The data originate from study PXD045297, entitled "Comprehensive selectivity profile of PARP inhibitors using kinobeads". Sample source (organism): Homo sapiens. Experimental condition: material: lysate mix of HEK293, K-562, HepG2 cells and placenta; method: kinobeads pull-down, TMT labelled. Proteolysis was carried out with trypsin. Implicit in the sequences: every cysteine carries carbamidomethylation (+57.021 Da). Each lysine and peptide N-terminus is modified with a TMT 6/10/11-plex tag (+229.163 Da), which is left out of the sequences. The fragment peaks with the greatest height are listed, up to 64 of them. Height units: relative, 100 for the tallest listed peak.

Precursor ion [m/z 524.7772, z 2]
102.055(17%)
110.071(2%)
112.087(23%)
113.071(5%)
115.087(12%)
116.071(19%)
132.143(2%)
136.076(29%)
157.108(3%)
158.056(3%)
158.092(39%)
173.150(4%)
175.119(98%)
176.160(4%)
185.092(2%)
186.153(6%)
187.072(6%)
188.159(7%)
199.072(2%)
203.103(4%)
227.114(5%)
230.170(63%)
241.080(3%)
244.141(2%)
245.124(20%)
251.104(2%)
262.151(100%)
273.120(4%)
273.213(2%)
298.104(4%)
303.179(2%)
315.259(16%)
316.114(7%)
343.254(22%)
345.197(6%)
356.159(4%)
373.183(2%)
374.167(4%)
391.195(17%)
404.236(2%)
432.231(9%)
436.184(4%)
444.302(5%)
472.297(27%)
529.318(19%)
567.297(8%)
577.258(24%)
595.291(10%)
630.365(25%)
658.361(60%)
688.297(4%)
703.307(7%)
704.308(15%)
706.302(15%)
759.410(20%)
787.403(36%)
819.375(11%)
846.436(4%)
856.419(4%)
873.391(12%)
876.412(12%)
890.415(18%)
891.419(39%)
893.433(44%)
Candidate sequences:
- LEGEESR (0.99)
PTMs: only the fixed ones | Chemical formula: C40[13C]4H74N11[15N]O17 | Precursor mass error: -0.1 ppm | Intensity explained: 67% | Cleavage: one end was not made by the enzyme
Fragment matches: 175.12 y1, 262.15 y2, 391.20 y3, 577.26 y5, 706.30 y6, 343.25 b1, 472.30 b2, 529.32 b3, 658.36 b4, 787.40 b5, 157.11 y1-H2O, 158.09 y1-NH3, 244.14 y2-H2O, 245.12 y2-NH3, 373.18 y3-H2O, 374.17 y3-NH3, 856.42 b6-H2O, 315.26 a1, 444.30 a2, 630.37 a4, 759.41 a5, 187.07 EG internal, 298.10 EGE-H2O internal, 316.11 EGE internal, 102.06 imm E, 112.09 imm R-NH3, 230.17 intact tag